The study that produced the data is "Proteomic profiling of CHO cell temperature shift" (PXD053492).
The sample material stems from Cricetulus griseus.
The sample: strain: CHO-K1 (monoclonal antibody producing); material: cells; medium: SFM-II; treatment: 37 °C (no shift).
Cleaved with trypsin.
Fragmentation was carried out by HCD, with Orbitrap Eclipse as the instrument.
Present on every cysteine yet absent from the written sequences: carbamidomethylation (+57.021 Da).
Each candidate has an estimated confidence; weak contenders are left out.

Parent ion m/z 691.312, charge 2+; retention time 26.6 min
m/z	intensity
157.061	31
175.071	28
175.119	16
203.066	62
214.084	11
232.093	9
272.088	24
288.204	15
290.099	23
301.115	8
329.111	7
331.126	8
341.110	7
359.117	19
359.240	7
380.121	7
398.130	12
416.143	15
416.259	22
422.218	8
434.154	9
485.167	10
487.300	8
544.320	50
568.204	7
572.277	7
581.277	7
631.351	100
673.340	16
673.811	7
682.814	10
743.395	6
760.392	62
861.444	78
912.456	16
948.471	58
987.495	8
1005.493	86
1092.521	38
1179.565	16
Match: SDSSGSTESGAGAIR
Match probability: 99%
Other possibilities: none
Modified residues: none; Cleavages seen: 13 of 14; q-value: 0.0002; Source protein: ATPase inhibitor, mitochondrial (Atp5if1, G3H1Z3); Protein positions: 27-41; Protein's organism: Cricetulus griseus; Peptide ends: one end was not made by the enzyme
Annotated peaks:
157.061	31	?
175.071	28	a(2)
175.119	16	y(1)
203.066	62	b(2)
214.084	11	internal SSG-H2O
232.093	9	internal SSG
272.088	24	b(3)-H2O
288.204	15	y(2)
290.099	23	b(3)
301.115	8	?
329.111	7	?
331.126	8	?
341.110	7	?
359.117	19	b(4)-H2O
359.240	7	y(3)
380.121	7	?
398.130	12	?
416.143	15	b(5)-H2O
416.259	22	y(4)
422.218	8	y(9)-H2O²⁺
434.154	9	b(5)
485.167	10	?
487.300	8	y(5)
544.320	50	y(6)
568.204	7	?
572.277	7	?
581.277	7	y(13)-H2O²⁺
631.351	100	y(7)
673.340	16	?
673.811	7	?
682.814	10	?
743.395	6	?
760.392	62	y(8)
861.444	78	y(9)
912.456	16	?
948.471	58	y(10)
987.495	8	y(11)-H2O
1005.493	86	y(11)
1092.521	38	y(12)
1179.565	16	y(13)